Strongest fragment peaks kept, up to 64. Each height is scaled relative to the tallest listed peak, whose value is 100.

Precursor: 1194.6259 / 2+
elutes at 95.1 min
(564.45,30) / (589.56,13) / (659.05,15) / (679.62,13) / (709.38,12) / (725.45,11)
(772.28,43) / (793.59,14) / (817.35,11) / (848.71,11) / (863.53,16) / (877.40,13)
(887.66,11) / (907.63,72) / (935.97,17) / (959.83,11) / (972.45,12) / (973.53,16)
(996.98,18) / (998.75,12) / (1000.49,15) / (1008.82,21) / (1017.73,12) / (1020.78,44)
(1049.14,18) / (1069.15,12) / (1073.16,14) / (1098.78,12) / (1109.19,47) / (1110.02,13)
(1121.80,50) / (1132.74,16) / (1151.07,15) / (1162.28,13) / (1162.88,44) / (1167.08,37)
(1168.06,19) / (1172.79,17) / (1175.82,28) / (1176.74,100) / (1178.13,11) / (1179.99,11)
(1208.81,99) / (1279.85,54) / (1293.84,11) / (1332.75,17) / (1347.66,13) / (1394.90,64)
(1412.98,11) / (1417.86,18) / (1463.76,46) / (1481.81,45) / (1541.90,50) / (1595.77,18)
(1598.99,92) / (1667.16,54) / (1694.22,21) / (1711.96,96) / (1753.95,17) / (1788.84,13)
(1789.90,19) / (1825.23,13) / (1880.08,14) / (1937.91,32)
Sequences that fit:
* VYEATILGFDASTLNASALLYR (0.99)
Modified residues: none | Calculated mass: 2387.2373 Da | Precursor error: -0.0 ppm | Explained intensity: 42% | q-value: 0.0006 | Protein: Peptide/nickel transport system substrate-binding protein (SAMN02745229_00618, A0A1M5TTC9) | Precursor neutral mass: 2387.237 Da | Stretches of unproven order: V1-I6, A16-S17, A18-R22
Peak annotations: [(1208.81, "y11"), (1711.96, "y16"), (1598.99, "y15"), (907.63, "y8"), (1394.90, "y13"), (1279.85, "y12"), (1541.90, "y14"), (1121.80, "y10"), (1481.81, "b14"), (1020.78, "y9"), (564.45, "b5 or y4"), (1753.95, "b17"), (793.59, "y7"), (1825.23, "y17 or b18")]

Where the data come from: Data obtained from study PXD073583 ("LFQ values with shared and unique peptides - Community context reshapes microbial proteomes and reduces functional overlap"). Sample details: medium: YCFA medium. Proteins were proteolysed with trypsin. These are CID spectra. MS2 resolution: low (0.5 m/z tolerance).